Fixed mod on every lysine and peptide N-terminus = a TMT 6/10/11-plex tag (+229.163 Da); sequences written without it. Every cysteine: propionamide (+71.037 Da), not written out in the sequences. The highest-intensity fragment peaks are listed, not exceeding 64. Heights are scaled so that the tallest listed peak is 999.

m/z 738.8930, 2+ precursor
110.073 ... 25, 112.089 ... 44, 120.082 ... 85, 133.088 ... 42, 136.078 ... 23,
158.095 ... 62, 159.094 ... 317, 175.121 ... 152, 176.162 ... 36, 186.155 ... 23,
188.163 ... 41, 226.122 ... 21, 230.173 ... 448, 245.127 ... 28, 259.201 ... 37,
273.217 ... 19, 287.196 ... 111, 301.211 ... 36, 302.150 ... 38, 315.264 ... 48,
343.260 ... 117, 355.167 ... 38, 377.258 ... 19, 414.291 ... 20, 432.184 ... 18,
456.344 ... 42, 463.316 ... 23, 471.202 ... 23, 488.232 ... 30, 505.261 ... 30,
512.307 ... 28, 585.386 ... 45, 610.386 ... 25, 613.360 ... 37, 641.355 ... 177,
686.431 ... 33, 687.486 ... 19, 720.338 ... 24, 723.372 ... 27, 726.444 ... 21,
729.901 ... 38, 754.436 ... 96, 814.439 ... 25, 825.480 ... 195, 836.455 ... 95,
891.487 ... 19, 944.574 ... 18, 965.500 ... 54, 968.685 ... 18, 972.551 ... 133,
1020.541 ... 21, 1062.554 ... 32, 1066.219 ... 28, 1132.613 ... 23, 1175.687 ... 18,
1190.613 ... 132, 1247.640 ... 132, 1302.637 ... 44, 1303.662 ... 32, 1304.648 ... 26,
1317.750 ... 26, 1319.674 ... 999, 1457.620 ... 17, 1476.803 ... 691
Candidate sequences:
1. GPQEIAFWGSR | 99%
Modified residues: only the fixed ones
Elemental formula: C65[13C]4H102N17[15N]O18
Theoretical neutral mass: 1475.7724 Da
Precursor error: -0.6 ppm
Intensity explained: 59%
From protein: PH and SEC7 domain-containing protein 3 (Psd3, Q2PFD7)
Species: Mus musculus
Neutral mass: 1475.771 Da
Order not shown by the fragments: P2-Q3, W8-S10
Identified fragments:
112.089: immonium R-17
120.082: immonium F
158.095: y1-17
159.094: immonium W
175.121: y1
230.173: whole tag
245.127: y2-17
259.201: a1
287.196: b1
302.150: y3-17
355.167: int PQE
488.232: y4-17
505.261: y4
512.307: b3
613.360: a4
641.355: b4
723.372: y6
726.444: a5
729.901: precursor-18^2+
754.436: b5
825.480: b6
836.455: y7
965.500: y8
972.551: b7
1190.613: y10
1476.803: precursor

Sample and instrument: The material is from Mus musculus. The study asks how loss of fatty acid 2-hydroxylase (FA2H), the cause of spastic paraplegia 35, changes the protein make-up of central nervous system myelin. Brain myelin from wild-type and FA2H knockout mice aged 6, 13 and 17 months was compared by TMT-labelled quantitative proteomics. Sample conditions: material: brain myelin; mixed conditions: wild type and FA2H knockout at 6, 13 and 17 months. Peptides were generated by digestion with trypsin. The instrument was LTQ Orbitrap Velos. Processing: isotope clusters collapsed and converted to charge 1; other peaks left as measured.